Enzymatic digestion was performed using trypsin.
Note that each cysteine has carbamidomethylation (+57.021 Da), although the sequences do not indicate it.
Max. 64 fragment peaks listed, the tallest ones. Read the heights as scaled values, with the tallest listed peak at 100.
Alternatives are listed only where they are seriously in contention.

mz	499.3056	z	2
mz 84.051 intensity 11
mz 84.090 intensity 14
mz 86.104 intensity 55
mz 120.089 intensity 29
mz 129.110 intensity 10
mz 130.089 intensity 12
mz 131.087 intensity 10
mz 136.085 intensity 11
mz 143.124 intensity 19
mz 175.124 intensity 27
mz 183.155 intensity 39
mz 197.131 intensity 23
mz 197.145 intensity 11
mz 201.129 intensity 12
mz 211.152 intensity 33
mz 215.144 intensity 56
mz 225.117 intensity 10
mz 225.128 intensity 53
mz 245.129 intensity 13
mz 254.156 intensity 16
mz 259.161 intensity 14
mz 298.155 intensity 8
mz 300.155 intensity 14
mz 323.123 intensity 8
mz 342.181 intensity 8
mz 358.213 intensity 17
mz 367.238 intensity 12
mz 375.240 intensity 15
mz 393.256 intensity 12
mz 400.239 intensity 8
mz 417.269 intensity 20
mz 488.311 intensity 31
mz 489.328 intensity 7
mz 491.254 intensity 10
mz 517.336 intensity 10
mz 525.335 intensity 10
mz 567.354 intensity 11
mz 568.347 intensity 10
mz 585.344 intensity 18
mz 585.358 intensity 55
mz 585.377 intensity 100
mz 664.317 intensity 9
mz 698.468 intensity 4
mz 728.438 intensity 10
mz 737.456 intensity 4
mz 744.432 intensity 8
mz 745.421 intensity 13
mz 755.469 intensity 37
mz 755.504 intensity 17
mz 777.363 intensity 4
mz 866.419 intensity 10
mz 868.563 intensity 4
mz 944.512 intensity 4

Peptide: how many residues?
Peptide length = 9 residues.

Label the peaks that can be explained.
- 175.124: y(1)
- 375.240: y(3)
- 488.311: y(4)
- 585.377: y(5)
- 698.468: y(6)
- 755.469: y(7)
- 868.563: y(8)
- 300.155: b(3)
- 245.129: y(2)-NH3
- 358.213: y(3)-NH3
- 567.354: y(5)-H2O
- 568.347: y(5)-NH3
- 737.456: y(7)-H2O
- 225.128: b(2)-H2O
- 215.144: a(2)

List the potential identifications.
ELGIPILSR [99%]

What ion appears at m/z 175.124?
The peak at m/z 175.124 comes from y(1), that is, the last residue (R), charge 1+.

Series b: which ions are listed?
b3.